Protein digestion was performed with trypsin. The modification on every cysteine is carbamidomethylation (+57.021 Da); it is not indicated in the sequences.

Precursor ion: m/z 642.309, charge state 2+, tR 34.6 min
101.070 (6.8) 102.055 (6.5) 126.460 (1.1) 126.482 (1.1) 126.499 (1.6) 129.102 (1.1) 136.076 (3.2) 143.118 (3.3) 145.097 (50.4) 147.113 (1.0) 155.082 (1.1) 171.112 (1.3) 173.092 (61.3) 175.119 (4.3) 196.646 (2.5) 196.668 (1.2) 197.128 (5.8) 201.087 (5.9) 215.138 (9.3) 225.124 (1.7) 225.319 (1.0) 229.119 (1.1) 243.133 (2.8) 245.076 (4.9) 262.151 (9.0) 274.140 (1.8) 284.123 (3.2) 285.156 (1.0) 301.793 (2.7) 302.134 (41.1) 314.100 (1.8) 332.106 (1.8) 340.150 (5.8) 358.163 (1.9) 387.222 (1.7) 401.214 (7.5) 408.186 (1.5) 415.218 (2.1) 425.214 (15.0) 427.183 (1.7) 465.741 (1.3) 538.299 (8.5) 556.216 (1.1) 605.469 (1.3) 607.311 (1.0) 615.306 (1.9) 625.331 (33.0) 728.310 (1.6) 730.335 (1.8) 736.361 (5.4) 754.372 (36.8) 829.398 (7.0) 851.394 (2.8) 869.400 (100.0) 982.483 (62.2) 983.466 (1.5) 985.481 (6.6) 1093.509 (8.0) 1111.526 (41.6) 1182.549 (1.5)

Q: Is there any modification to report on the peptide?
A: No, none to report.

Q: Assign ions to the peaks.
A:
y1+ +R: 175.12
y2+ +S: 262.15
y3+ +Y: 425.21
y4+ +L: 538.30
y5+ +S: 625.33
y6+ +E: 754.37
y7+ +D: 869.40
y8+ +I: 982.48
y9+ +E: 1111.53
b2+ +TA: 173.09
b3+ +E: 302.13
b4+ +I: 415.22
y3-NH3+: 408.19
y6-H2O+: 736.36
y7-H2O+: 851.39
y9-H2O+: 1093.51
b2-H2O+: 155.08
b3-H2O+: 284.12
b7-H2O+: 728.31
a2+: 145.10
a3+: 274.14
a4+: 387.22
int AE: 201.09
int EI-CO: 215.14
int EI-H2O: 225.12
int ID: 229.12
int EI: 243.13
int DE: 245.08
int DES-H2O: 314.10
int DES: 332.11
int EID-H2O: 340.15
int EID: 358.16
imm E: 102.06
imm Y: 136.08

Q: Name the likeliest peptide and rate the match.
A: TAEIDESLYSR (0.99)

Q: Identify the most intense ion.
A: For m/z 869.400, the assignment is y7+: the last 7 residues (DESLYSR), charge 1+.

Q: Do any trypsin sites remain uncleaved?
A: Zero missed sites.